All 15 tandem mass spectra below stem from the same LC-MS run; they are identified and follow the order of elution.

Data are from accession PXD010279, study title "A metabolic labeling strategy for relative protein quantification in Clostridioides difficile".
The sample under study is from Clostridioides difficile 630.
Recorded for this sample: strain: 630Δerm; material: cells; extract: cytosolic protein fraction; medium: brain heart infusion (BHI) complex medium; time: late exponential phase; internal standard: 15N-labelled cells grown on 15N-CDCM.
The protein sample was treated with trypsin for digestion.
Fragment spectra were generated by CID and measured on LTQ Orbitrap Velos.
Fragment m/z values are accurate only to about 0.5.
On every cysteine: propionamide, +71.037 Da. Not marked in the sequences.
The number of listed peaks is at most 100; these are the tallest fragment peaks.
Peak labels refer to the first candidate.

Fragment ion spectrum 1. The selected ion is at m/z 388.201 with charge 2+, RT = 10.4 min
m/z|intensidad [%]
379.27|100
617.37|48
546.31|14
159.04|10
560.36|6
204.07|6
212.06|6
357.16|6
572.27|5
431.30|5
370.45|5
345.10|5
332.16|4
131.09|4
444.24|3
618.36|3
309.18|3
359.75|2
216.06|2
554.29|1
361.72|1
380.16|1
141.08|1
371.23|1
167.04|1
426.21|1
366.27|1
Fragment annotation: 204.07: y2, 332.16: y3, 431.30: y4, 216.06: y4++, 546.31: y5, 617.37: y6, 309.18: y6++, 359.75: y7++, 159.04: b2, 345.10: b4, 444.24: b5, 572.27: b6, 141.08: b2-H2O, 212.06: b3-H2O, 426.21: b5-H2O, 554.29: b6-H2O, 131.09: a2, 379.27: p-H2O++, 618.36: y6 isotope
Sequences that fit:
* GTADVQGK	99%

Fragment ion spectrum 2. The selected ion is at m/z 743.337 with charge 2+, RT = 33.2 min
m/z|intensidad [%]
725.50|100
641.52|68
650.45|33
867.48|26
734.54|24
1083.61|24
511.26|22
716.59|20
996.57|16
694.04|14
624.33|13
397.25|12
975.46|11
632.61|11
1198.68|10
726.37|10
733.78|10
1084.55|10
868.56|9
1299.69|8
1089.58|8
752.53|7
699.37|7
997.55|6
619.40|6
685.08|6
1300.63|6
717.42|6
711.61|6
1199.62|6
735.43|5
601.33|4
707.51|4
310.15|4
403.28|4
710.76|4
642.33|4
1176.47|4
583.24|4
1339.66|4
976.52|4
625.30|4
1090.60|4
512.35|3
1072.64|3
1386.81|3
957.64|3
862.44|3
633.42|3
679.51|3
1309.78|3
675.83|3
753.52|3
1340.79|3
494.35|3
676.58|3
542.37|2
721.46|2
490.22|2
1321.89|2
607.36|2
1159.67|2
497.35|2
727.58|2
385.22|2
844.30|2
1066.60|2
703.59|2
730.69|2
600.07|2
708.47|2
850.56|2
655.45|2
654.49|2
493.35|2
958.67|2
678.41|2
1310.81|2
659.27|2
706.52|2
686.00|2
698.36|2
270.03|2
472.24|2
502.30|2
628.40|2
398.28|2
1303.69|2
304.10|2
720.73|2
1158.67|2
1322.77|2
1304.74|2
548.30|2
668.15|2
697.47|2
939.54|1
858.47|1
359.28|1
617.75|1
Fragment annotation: 310.15: y2, 397.25: y3, 511.26: y4, 624.33: y5, 752.53: y6, 867.48: y7, 996.57: y8, 1083.61: y9, 542.37: y9++, 1198.68: y10, 1299.69: y11, 650.45: y11++, 1386.81: y12, 694.04: y12++, 403.28: b4, 490.22: b5, 619.40: b6, 862.44: b8, 975.46: b9, 1089.58: b10, 1176.47: b11, 1339.66: b12, 494.35: y4-NH3, 607.36: y5-NH3, 641.52: y11-H2O++, 601.33: b6-H2O, 957.64: b9-H2O, 1072.64: b10-NH3, 1159.67: b11-NH3, 734.54: p-H2O++, 398.28: y3 isotope, 512.35: y4 isotope, 625.30: y5 isotope, 753.52: y6 isotope, 868.56: y7 isotope, 958.67: b9-H2O isotope, 976.52: b9 isotope, 997.55: y8 isotope, 1084.55: y9 isotope, 1090.60: b10 isotope, 1199.62: y10 isotope, 1300.63: y11 isotope, 1340.79: b12 isotope
Sequences that fit:
* VSTDSEDQLNSYK	99%

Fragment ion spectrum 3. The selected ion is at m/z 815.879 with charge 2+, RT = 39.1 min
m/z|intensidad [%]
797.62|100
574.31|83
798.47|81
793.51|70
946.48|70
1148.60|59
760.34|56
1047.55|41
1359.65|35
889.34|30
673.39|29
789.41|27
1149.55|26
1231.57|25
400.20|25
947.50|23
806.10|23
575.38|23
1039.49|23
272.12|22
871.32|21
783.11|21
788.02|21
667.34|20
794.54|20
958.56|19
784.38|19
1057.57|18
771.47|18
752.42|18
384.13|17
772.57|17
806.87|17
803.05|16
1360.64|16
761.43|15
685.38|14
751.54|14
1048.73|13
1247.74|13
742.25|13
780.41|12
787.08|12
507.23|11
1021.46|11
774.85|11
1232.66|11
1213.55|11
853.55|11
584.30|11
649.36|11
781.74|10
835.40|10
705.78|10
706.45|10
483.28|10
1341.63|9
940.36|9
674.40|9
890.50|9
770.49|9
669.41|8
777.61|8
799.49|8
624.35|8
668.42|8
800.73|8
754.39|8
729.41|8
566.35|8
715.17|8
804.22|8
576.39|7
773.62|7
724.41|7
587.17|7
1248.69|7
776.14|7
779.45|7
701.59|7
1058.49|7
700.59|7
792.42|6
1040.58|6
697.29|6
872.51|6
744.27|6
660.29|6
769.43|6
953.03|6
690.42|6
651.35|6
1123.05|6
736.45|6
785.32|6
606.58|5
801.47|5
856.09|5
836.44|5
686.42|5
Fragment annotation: 272.12: y2, 400.20: y3, 574.31: y4, 673.39: y5, 760.34: y6, 889.34: y7, 946.48: y8, 1047.55: y9, 1148.60: y10, 1247.74: y11, 624.35: y11++, 384.13: b3, 483.28: b4, 584.30: b5, 685.38: b6, 871.32: b8, 958.56: b9, 1057.57: b10, 1231.57: b11, 1359.65: b12, 566.35: b5-H2O, 667.34: b6-H2O, 724.41: b7-H2O, 940.36: b9-H2O, 1039.49: b10-H2O, 1213.55: b11-H2O, 1341.63: b12-H2O, 575.38: y4 isotope, 668.42: b6-H2O isotope, 674.40: y5 isotope, 686.42: b6 isotope, 761.43: y6 isotope, 890.50: y7 isotope, 947.50: y8 isotope, 1040.58: b10-H2O isotope, 1048.73: y9 isotope, 1058.49: b10 isotope, 1149.55: y10 isotope, 1232.66: b11 isotope, 1248.69: y11 isotope, 1360.64: b12 isotope
Sequences that fit:
* GYYVTTGESVCQPR	99%

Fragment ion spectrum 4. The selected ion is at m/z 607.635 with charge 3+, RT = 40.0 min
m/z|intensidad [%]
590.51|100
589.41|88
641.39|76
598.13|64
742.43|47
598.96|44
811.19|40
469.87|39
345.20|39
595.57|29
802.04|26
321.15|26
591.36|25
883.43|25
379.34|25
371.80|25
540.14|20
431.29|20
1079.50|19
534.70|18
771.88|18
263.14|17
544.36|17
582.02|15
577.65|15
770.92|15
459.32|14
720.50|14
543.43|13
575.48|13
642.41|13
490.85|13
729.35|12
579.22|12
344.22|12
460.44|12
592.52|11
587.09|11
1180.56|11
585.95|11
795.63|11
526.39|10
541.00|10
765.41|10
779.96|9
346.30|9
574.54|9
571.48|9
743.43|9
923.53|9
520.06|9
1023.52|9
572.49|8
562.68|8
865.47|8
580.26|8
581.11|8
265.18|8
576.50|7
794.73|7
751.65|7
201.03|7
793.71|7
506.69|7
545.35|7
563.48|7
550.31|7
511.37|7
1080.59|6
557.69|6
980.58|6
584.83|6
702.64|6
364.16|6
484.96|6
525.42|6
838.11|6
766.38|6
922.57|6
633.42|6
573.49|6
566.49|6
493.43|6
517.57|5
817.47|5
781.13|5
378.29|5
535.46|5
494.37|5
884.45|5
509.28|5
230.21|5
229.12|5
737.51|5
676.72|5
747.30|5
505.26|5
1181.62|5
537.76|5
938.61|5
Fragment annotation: 544.36: y5, 641.39: y6, 742.43: y7, 371.80: y7++, 938.61: y9, 469.87: y9++, 729.35: y14++, 811.19: y15++, 364.16: b3, 883.43: b8, 980.58: b9, 490.85: b9++, 1079.50: b10, 540.14: b10++, 1180.56: b11, 838.11: b16++, 720.50: y14-H2O++, 802.04: y15-H2O++, 582.02: b11-H2O++, 590.51: b11++ or y11-NH3++, 545.35: y5 isotope, 743.43: y7 isotope, 884.45: b8 isotope, 1080.59: b10 isotope, 1181.62: b11 isotope
Sequences that fit:
* SLYSSSEEPVTPPSNVK	99%

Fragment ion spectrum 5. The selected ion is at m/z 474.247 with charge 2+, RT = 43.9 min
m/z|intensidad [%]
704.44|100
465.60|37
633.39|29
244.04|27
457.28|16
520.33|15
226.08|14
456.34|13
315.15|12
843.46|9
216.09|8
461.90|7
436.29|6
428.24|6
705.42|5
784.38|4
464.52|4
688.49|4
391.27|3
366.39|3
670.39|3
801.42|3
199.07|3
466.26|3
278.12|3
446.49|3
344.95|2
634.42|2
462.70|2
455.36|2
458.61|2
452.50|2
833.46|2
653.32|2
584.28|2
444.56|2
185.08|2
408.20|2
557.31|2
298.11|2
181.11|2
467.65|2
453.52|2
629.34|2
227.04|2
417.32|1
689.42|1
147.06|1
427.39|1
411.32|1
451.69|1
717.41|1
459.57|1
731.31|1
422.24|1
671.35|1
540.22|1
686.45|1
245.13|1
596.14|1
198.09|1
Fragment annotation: 278.12: y2, 391.27: y3, 520.33: y4, 633.39: y5, 704.44: y6, 833.46: y7, 244.04: b2, 315.15: b3, 428.24: b4, 670.39: b6, 801.42: b7, 226.08: b2-H2O, 784.38: b7-NH3, 216.09: a2, 465.60: p-H2O++, 634.42: y5 isotope, 671.35: b6 isotope, 705.42: y6 isotope
Sequences that fit:
* NEALELMK	99%

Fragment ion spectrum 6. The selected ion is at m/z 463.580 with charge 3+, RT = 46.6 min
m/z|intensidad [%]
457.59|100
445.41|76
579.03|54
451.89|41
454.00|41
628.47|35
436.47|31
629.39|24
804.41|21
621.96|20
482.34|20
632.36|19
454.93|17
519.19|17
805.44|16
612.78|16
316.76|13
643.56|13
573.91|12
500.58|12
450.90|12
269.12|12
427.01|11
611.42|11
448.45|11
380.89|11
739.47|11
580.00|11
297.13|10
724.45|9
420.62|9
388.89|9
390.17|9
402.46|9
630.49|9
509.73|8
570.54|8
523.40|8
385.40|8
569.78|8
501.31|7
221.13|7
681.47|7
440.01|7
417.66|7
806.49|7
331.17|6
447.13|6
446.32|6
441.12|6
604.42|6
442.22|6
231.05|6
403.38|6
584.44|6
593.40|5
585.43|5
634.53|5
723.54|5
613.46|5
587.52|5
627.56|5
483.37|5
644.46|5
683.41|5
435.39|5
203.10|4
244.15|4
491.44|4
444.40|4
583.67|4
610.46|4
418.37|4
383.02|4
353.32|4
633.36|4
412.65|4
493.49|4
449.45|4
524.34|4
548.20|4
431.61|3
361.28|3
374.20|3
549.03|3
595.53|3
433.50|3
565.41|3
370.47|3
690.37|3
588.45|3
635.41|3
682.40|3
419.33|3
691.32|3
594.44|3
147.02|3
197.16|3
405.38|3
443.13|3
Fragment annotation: 390.17: y3, 519.19: y4, 632.36: y5, 316.76: y5++, 380.89: y6++, 445.41: y7++, 509.73: y8++, 573.91: y9++, 500.58: b8++, 482.34: b4-H2O, 739.47: b6-H2O, 427.01: b7-H2O++, 457.59: p-H2O+++, 633.36: y5 isotope
Sequences that fit:
* EIKEEKLENEK	99%

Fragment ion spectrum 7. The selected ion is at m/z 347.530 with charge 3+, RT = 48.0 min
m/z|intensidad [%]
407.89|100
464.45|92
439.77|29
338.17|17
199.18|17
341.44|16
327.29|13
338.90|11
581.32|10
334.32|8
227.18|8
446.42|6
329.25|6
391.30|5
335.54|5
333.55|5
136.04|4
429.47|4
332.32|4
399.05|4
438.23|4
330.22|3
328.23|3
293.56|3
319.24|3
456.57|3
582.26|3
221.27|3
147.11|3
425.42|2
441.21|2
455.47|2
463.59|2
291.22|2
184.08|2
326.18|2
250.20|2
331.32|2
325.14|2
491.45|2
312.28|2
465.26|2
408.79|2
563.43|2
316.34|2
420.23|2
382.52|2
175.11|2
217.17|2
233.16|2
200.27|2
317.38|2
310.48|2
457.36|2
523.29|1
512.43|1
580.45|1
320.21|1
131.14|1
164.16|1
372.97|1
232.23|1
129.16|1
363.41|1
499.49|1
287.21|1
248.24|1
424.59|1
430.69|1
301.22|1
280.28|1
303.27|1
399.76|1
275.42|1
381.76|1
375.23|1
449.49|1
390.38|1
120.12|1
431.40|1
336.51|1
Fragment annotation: 147.11: y1, 407.89: y6++, 464.45: y7++, 227.18: b2, 199.18: a2, 136.04: Y immonium
Sequences that fit:
* IIDNFYKK	98%

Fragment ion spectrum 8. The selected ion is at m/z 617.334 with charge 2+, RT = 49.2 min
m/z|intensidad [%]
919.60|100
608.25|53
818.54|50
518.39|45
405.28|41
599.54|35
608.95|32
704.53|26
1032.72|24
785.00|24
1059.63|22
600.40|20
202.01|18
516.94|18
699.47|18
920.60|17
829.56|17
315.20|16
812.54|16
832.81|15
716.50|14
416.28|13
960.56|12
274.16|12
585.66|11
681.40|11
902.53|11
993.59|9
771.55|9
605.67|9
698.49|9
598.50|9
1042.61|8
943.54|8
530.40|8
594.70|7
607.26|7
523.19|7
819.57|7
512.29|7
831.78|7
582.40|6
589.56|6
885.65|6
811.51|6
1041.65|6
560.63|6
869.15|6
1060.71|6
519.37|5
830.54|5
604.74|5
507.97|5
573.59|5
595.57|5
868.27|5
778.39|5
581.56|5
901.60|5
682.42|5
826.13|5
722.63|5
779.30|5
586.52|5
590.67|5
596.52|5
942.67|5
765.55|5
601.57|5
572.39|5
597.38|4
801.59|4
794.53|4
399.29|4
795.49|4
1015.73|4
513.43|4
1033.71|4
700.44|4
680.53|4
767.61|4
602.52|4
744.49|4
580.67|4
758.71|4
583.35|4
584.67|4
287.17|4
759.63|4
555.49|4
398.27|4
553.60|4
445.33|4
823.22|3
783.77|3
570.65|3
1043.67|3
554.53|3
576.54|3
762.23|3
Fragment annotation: 274.16: y2, 405.28: y3, 518.39: y4, 704.53: y6, 818.54: y7, 919.60: y8, 1032.72: y9, 516.94: y9++, 202.01: b2, 315.20: b3, 416.28: b4, 530.40: b5, 716.50: b7, 829.56: b8, 960.56: b9, 1059.63: b10, 901.60: y8-H2O, 902.53: y8-NH3, 398.27: b4-H2O, 399.29: b4-NH3, 512.29: b5-H2O, 698.49: b7-H2O, 699.47: b7-NH3, 811.51: b8-H2O, 812.54: b8-NH3, 943.54: b9-NH3, 1041.65: b10-H2O, 1042.61: b10-NH3, 287.17: a3, 608.25: p-H2O++, 519.37: y4 isotope, 700.44: b7-NH3 isotope, 819.57: y7 isotope, 830.54: b8 isotope, 920.60: y8 isotope, 1033.71: y9 isotope, 1043.67: b10-NH3 isotope, 1060.71: b10 isotope
Sequences that fit:
* SNITNSVLMVR	99%

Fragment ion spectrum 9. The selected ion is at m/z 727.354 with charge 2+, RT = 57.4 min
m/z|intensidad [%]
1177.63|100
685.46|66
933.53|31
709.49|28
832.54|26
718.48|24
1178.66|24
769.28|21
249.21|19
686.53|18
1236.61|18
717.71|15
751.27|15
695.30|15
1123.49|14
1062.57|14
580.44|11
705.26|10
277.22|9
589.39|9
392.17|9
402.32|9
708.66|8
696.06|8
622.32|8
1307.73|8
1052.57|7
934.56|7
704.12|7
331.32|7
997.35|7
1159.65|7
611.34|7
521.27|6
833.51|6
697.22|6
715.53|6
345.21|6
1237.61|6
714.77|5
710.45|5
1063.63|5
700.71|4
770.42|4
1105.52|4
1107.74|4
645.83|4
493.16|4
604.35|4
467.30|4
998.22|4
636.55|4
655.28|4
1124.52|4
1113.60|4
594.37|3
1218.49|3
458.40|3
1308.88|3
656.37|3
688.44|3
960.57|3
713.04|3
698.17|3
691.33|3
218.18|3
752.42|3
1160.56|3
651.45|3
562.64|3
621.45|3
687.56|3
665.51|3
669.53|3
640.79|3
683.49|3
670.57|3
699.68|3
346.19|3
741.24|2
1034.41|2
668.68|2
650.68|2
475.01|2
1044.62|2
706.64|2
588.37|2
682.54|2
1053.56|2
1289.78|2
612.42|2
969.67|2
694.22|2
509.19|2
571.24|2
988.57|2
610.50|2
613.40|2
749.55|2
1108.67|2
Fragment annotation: 218.18: y2, 331.32: y3, 402.32: y4, 588.37: y5, 685.46: y6, 832.54: y7, 933.53: y8, 467.30: y8++, 1062.57: y9, 1177.63: y10, 589.39: y10++, 277.22: b2, 392.17: b3, 521.27: b4, 622.32: b5, 769.28: b6, 1052.57: b8, 1123.49: b9, 1236.61: b10, 1307.73: b11, 1044.62: y9-H2O, 1159.65: y10-H2O, 580.44: y10-H2O++, 604.35: b5-H2O, 751.27: b6-H2O, 1034.41: b8-H2O, 1105.52: b9-H2O, 249.21: a2, 594.37: a5, 718.48: p-H2O++, 686.53: y6 isotope, 752.42: b6-H2O isotope, 770.42: b6 isotope, 833.51: y7 isotope, 934.56: y8 isotope, 1053.56: b8 isotope, 1063.63: y9 isotope, 1124.52: b9 isotope, 1178.66: y10 isotope, 1237.61: b10 isotope, 1308.88: b11 isotope
Sequences that fit:
* YIDETM(ox)PWALAK	99%

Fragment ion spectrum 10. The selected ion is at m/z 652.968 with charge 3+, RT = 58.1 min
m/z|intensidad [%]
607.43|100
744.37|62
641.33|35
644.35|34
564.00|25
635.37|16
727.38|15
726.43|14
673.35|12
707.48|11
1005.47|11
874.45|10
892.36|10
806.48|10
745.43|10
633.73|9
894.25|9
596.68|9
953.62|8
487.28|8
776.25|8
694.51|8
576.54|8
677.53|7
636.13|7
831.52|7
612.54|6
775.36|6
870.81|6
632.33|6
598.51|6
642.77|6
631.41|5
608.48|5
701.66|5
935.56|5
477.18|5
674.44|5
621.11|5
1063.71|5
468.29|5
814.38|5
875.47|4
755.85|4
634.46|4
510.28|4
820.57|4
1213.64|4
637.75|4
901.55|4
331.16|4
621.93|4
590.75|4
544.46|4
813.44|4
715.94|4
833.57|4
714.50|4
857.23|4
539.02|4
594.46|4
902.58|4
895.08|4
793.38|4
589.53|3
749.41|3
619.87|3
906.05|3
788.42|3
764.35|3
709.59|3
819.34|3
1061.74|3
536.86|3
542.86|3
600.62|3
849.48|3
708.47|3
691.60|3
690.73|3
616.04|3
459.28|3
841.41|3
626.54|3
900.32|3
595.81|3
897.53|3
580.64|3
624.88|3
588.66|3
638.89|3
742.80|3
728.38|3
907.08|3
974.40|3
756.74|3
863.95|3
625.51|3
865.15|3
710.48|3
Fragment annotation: 510.28: y4, 673.35: y5, 901.55: y7, 564.00: y9++, 1213.64: y10, 607.43: y10++, 707.48: y12++, 744.37: b7, 831.52: b8, 892.36: b16++, 726.43: b7-H2O, 727.38: b7-NH3, 633.73: b12-H2O++, 674.44: y5 isotope, 728.38: b7-NH3 isotope, 745.43: b7 isotope
Sequences that fit:
* NSDLNTVSPQDLYDGYR	99%

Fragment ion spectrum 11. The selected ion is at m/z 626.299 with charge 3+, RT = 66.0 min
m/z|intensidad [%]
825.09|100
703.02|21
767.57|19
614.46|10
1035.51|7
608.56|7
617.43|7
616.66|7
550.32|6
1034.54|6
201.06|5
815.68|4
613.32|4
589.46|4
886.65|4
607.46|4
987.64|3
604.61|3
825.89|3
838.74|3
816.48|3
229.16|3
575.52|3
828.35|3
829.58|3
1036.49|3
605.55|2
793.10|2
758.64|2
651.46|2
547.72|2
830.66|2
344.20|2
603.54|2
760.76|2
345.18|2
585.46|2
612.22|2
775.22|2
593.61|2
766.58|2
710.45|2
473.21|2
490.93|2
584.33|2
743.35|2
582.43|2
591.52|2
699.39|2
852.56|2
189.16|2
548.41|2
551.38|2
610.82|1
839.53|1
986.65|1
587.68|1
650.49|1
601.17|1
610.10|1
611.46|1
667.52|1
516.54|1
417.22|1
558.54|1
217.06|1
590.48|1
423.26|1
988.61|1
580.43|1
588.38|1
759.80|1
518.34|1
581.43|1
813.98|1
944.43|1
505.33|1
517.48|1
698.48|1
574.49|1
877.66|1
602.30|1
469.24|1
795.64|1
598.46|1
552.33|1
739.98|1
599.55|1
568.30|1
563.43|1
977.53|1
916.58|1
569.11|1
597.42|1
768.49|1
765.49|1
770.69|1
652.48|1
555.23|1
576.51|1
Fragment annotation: 547.72: y9++, 703.02: y11++, 767.57: y12++, 825.09: y13++, 229.16: b2, 344.20: b3, 201.06: a2
Sequences that fit:
* DLDEYM(ox)NFSLKPNFK	90%

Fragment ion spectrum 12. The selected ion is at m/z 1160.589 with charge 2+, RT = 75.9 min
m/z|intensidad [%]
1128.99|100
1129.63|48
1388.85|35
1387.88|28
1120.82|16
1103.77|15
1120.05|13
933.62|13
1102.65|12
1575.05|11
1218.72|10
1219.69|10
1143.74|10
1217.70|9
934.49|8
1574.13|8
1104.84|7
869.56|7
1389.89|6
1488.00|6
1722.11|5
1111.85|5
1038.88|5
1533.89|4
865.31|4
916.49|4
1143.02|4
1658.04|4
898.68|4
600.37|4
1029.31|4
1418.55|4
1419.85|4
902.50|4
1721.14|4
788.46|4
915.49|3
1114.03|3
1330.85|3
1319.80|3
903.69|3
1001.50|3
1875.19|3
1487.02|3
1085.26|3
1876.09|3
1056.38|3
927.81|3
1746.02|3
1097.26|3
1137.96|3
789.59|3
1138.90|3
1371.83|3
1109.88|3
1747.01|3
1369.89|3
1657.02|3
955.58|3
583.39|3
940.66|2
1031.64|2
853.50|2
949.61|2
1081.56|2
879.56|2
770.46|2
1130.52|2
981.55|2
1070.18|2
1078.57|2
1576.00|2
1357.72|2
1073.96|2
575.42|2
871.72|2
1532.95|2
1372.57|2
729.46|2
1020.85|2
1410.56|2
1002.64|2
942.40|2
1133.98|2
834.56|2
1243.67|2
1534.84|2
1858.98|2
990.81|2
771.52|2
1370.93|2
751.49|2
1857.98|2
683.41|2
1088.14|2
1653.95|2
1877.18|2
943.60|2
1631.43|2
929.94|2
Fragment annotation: 575.42: y5, 788.46: y7, 902.50: y8, 1102.65: y10, 1217.70: y11, 1330.85: y12, 1387.88: y13, 1487.02: y14, 1721.14: y16, 600.37: b5, 933.62: b8, 1103.77: b10, 1218.72: b11, 1319.80: b12, 1532.95: b14, 1746.02: b16, 1875.19: b17, 1369.89: y13-H2O, 583.39: b5-NH3, 729.46: b6-H2O, 915.49: b8-H2O, 916.49: b8-NH3, 934.49: b8 isotope, 1104.84: b10 isotope, 1747.01: b16 isotope, 1876.09: b17 isotope
Sequences that fit:
* KENEVM(ox)SVGLDTVNNVESLVK	99%

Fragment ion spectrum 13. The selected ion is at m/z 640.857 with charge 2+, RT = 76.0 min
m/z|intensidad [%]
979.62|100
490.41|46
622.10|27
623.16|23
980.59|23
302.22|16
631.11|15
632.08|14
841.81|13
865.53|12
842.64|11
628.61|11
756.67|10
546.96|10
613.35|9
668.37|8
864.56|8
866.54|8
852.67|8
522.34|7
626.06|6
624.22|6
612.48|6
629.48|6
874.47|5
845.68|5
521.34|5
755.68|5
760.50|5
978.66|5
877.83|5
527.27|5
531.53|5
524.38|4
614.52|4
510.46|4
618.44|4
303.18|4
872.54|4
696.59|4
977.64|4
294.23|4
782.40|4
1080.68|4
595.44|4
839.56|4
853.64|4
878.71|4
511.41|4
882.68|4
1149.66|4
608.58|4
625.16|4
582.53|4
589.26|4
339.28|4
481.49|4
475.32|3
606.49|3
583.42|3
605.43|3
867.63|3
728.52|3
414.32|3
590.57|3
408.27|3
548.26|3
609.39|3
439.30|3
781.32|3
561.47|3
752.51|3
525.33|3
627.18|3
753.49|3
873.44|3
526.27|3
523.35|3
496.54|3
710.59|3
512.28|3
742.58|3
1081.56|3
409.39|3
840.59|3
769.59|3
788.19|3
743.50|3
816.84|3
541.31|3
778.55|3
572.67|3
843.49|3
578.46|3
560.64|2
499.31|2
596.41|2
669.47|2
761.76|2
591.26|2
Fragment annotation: 521.34: y4, 668.37: y5, 979.62: y8, 490.41: y8++, 546.96: y9++, 1149.66: y10, 302.22: b3, 613.35: b6, 760.50: b7, 864.56: y7-H2O, 865.53: y7-NH3, 595.44: b6-H2O, 614.52: b6 isotope, 669.47: y5 isotope, 866.54: y7-NH3 isotope, 980.59: y8 isotope
Sequences that fit:
* MGIPTIFFINK	98%

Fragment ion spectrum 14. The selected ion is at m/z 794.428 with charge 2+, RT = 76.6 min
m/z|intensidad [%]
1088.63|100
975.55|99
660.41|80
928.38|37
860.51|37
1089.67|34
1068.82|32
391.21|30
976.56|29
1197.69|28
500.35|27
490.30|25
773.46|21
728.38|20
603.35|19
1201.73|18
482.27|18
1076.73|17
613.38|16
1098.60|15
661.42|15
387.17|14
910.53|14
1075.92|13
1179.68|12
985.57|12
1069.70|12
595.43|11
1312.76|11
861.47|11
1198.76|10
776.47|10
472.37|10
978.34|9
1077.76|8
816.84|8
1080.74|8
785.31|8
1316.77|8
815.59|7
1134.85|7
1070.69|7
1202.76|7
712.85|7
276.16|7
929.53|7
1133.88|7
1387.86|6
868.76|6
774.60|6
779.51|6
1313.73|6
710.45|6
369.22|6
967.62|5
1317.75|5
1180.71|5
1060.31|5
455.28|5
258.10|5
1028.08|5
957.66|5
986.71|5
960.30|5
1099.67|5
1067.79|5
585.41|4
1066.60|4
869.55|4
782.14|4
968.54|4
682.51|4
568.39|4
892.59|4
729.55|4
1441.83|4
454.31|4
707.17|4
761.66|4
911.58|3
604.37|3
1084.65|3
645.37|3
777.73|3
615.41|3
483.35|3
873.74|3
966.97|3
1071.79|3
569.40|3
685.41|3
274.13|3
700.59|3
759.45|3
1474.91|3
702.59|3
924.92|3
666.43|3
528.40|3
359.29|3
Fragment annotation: 276.16: y2, 391.21: y3, 490.30: y4, 603.35: y5, 660.41: y6, 773.46: y7, 860.51: y8, 975.55: y9, 1088.63: y10, 1201.73: y11, 1316.77: y12, 1387.86: y13, 1474.91: y14, 387.17: b4, 500.35: b5, 613.38: b6, 728.38: b7, 928.38: b9, 985.57: b10, 1098.60: b11, 1197.69: b12, 1312.76: b13, 1441.83: b14, 258.10: y2-H2O, 369.22: b4-H2O, 482.27: b5-H2O, 595.43: b6-H2O, 710.45: b7-H2O, 910.53: b9-H2O, 967.62: b10-H2O, 1179.68: b12-H2O, 359.29: a4, 472.37: a5, 483.35: b5-H2O isotope, 604.37: y5 isotope, 661.42: y6 isotope, 729.55: b7 isotope, 774.60: y7 isotope, 861.47: y8 isotope, 911.58: b9-H2O isotope, 929.53: b9 isotope, 968.54: b10-H2O isotope, 976.56: y9 isotope, 986.71: b10 isotope, 1089.67: y10 isotope, 1099.67: b11 isotope, 1180.71: b12-H2O isotope, 1198.76: b12 isotope, 1202.76: y11 isotope, 1313.73: b13 isotope, 1317.75: y12 isotope
Sequences that fit:
* LSADILDSLGLVDEK	99%

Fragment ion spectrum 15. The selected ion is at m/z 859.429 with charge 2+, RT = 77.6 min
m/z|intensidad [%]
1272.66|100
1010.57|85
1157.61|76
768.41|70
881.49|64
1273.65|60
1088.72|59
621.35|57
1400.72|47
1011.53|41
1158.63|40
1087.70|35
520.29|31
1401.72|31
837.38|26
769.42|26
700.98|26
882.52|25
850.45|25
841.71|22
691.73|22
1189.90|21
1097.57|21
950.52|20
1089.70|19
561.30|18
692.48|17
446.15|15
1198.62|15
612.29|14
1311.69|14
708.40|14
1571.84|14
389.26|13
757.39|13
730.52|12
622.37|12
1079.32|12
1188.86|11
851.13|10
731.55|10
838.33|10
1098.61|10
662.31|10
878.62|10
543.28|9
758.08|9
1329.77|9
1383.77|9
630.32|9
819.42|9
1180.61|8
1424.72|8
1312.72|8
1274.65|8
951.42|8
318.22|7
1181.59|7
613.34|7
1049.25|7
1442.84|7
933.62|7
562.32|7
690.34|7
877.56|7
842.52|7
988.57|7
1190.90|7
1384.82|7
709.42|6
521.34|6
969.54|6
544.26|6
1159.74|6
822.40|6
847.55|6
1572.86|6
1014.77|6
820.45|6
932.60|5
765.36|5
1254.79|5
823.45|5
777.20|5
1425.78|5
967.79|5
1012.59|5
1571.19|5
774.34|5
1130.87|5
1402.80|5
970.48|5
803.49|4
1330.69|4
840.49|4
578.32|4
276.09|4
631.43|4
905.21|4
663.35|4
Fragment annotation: 276.09: y2, 389.26: y3, 520.29: y4, 621.35: y5, 768.41: y6, 881.49: y7, 1010.57: y8, 1157.61: y9, 1272.66: y10, 1400.72: y11, 700.98: y11++, 757.39: y12++, 318.22: b3, 446.15: b4, 561.30: b5, 708.40: b6, 837.38: b7, 950.52: b8, 1097.57: b9, 1198.62: b10, 1329.77: b11, 1442.84: b12, 1571.84: b13, 1383.77: y11-NH3, 543.28: b5-H2O, 690.34: b6-H2O, 819.42: b7-H2O, 932.60: b8-H2O, 1180.61: b10-H2O, 1311.69: b11-H2O, 1424.72: b12-H2O, 850.45: p-H2O++, 521.34: y4 isotope, 562.32: b5 isotope, 622.37: y5 isotope, 709.42: b6 isotope, 769.42: y6 isotope, 838.33: b7 isotope, 882.52: y7 isotope, 951.42: b8 isotope, 1011.53: y8 isotope, 1098.61: b9 isotope, 1158.63: y9 isotope, 1273.65: y10 isotope, 1330.69: b11 isotope, 1384.82: y11-NH3 isotope, 1401.72: y11 isotope, 1572.86: b13 isotope
Sequences that fit:
* FGIQDFELFTMLEK	99%